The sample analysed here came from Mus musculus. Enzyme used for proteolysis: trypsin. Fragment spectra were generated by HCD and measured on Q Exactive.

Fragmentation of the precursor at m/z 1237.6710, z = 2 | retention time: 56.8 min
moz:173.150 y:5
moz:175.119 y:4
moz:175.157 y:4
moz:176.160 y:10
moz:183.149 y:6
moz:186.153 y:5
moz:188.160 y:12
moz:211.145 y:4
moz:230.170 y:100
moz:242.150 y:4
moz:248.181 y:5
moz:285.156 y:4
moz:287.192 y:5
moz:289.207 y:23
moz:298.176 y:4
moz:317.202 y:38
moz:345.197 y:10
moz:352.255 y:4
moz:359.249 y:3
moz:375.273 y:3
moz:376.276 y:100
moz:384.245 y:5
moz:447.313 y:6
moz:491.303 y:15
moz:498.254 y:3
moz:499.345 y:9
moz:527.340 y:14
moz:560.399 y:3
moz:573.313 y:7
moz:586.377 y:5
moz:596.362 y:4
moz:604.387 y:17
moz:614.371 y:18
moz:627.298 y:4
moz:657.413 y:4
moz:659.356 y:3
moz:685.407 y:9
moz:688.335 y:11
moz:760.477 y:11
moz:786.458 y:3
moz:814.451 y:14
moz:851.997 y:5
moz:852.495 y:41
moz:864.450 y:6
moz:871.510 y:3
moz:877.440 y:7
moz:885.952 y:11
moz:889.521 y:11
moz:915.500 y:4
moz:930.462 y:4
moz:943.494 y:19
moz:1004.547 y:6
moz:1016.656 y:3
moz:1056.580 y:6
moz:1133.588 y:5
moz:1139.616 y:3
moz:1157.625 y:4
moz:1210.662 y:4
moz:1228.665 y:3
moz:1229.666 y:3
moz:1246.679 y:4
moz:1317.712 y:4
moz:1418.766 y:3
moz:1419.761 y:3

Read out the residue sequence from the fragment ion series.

Precursor record: m/z 1237.6710 | charge 2+ | neutral mass 2473.327 Da.

y ions: C-terminus first, starting mass water plus a proton (19.018):
y1 376.276: +357.258 = K(+229.16)
y2 491.303: +115.027 = D
y3 604.387: +113.084 = L/I
y(n) 760.477: +156.090 = a gap (could be R, or G + V, in either order)
y(n) 889.521: +129.044 = E
y(n) 1004.547: +115.026 = D
y(n) 1133.588: +129.041 = E
y(n) 1246.679: +113.091 = L/I
y(n) 1317.712: +71.033 = A
y(n) 1418.766: +101.054 = T
From the last y ion to the intact peptide (MH+): 1055.57 = an unresolved gap

b-ion series, N-terminus onward, starting at 1.007 (a proton):
b1 317.202: +316.195 = S with the terminal +229.16
b3 527.340: +210.138 = a gap (could be L/I + P, in either order)
b4 614.371: +87.031 = S
b5 685.407: +71.036 = A
b6 814.451: +129.044 = E
b7 943.494: +129.043 = E
b8 1056.580: +113.086 = L/I
b9 1157.625: +101.045 = T
b10 1228.665: +71.040 = A

From these steps alone: (+229.16)-S(210.138 Da)SAEELTALEDE(156.090 Da)LDK(+229.16). L is written for L/I.

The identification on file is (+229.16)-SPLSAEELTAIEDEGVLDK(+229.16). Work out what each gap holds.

PL weighs 210.137, for the gap of 210.138.
GV weighs 156.090, for the gap of 156.090.
Peptide mass: 2473.321 Da (calculated).

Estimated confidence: secure
Fragment assignments: 376.276 (y1), 491.303 (y2), 604.387 (y3), 760.477 (y5), 889.521 (y6), 1004.547 (y7), 1133.588 (y8), 1246.679 (y9), 1317.712 (y10), 659.356 (y10^2), 1418.766 (y11), 317.202 (b1), 527.340 (b3), 614.371 (b4), 685.407 (b5), 814.451 (b6), 943.494 (b7), 1056.580 (b8), 1157.625 (b9), 1228.665 (b10), 359.249 (y1-NH3), 586.377 (y3-H2O), 871.510 (y6-H2O), 596.362 (b4-H2O), 1139.616 (b9-H2O), 1210.662 (b10-H2O), 289.207 (a1), 499.345 (a3), 657.413 (a5), 786.458 (a6), 915.500 (a7), 183.149 (int. PL-CO), 211.145 (int. PL), 298.176 (int. PLS), 498.254 (int. PLSAE), 627.298 (int. PLSAEE), 230.170 (whole tag), 1229.666 (b10 M+1), 1419.761 (y11 M+1)